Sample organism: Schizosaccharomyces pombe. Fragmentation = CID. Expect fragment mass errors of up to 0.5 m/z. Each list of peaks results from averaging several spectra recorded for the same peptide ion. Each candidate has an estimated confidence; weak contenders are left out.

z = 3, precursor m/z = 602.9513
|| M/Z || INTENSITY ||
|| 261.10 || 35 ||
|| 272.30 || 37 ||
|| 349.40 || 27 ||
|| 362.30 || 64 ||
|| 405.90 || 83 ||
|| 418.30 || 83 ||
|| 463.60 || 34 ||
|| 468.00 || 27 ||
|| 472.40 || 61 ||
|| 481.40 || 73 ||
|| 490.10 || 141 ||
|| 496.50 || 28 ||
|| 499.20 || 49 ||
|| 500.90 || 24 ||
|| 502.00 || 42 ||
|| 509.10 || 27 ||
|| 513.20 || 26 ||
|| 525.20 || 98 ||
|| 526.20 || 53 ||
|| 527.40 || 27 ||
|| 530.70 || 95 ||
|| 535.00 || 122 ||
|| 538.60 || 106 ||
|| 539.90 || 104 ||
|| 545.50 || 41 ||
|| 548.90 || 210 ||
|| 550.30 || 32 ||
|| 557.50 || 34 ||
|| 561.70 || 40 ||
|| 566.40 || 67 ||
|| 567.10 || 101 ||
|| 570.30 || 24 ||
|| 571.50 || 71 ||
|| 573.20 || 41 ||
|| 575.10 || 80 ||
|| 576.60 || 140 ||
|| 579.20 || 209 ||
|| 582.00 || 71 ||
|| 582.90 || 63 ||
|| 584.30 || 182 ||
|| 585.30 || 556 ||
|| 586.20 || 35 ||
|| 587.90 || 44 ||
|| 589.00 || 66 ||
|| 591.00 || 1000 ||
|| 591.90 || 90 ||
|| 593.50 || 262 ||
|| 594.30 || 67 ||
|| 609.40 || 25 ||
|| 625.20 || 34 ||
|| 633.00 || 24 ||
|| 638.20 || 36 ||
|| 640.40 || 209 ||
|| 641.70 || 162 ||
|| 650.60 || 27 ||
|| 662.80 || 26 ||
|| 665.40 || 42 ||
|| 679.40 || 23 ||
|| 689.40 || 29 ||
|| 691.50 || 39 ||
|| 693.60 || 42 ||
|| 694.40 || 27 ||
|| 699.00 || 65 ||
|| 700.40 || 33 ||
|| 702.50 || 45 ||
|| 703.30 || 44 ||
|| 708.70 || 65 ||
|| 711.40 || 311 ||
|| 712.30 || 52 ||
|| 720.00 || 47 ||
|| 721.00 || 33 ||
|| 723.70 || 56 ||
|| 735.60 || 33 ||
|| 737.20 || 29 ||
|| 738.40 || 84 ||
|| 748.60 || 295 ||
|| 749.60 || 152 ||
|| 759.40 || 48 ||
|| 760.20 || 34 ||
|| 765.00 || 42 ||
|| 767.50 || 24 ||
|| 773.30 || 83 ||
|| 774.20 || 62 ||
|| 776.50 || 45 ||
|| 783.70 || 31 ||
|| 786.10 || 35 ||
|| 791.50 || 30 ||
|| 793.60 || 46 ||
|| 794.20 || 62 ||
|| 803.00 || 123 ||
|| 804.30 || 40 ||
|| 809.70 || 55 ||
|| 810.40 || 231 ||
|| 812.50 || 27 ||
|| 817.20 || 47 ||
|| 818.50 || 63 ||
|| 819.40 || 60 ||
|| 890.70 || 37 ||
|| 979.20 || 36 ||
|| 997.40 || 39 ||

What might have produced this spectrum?
DSSTSFISTAVADYTNK
Conf.: 0.99
Runners-up: none

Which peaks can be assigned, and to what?
y3 at 362.30 | y4 at 525.20 | y5 at 640.40 | y6 at 711.40 | y7 at 810.40 | y7++ at 405.90 | y15++ at 803.00 | b7 at 738.40 | b11++ at 548.90 | b12++ at 584.30 | b11-H2O++ at 539.90 | y6 13C at 712.30

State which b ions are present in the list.
b7, b11 and b12.

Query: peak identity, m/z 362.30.
m/z 362.30: y3, the last 3 residues (TNK), charge 1+.

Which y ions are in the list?
y3, y4, y5, y6, y7 and y15.

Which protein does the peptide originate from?
Cullin-associated NEDD8-dissociated protein 1 (knd1, Q9P3A8), residues 248 to 264.